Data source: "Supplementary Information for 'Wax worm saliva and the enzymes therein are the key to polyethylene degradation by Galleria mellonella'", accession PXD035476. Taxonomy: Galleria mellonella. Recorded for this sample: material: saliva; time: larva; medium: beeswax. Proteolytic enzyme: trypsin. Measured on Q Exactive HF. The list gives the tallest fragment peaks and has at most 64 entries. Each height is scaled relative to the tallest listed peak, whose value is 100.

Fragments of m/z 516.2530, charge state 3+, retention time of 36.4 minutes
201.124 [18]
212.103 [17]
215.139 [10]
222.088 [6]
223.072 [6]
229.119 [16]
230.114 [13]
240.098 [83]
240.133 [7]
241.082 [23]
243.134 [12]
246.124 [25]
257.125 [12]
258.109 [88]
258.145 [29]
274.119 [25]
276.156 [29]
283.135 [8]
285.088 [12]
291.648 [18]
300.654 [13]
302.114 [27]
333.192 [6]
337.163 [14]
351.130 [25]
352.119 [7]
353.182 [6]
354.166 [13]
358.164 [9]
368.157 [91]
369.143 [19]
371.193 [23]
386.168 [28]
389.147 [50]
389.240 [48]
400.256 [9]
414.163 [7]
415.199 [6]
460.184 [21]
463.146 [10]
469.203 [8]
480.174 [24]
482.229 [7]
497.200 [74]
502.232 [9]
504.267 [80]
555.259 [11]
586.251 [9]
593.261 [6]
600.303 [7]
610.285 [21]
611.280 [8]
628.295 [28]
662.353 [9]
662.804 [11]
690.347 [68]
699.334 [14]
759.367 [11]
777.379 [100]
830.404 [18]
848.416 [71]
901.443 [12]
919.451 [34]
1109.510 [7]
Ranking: {"EQQEIAASWDLEK": "confident, 99%"}
Modified residues: none
Calculated monoisotopic mass: 1545.7311 Da
Observed mass: 1545.737 Da
Order not fixed by the main ion series: E1-Q2, E4-I5, E12-K13
Ions assigned: 276.156 is y2 | 389.240 is y3 | 504.267 is y4 | 690.347 is y5 | 777.379 is y6 | 848.416 is y7 | 919.451 is y8 | 258.109 is b2 | 386.168 is b3 | 628.295 is b5 | 699.334 is b6 | 258.145 is y2-H2O | 337.163 is y5-NH3(2+) | 759.367 is y6-H2O | 830.404 is y7-H2O | 901.443 is y8-H2O | 240.098 is b2-H2O | 241.082 is b2-NH3 | 368.157 is b3-H2O | 369.143 is b3-NH3 | 497.200 is b4-H2O | 610.285 is b5-H2O | 230.114 is a2 | 600.303 is a5 | 201.124 is DL-CO internal | 215.139 is EI-CO internal | 229.119 is DL internal | 243.134 is EI internal | 246.124 is SW-CO internal | 257.125 is QQ internal | 274.119 is SW internal | 302.114 is WD internal | 353.182 is QEI-H2O internal | 358.164 is DLE internal | 371.193 is QEI internal | 389.147 is SWD internal | 415.199 is WDL internal | 460.184 is ASWD internal | 502.232 is SWDL internal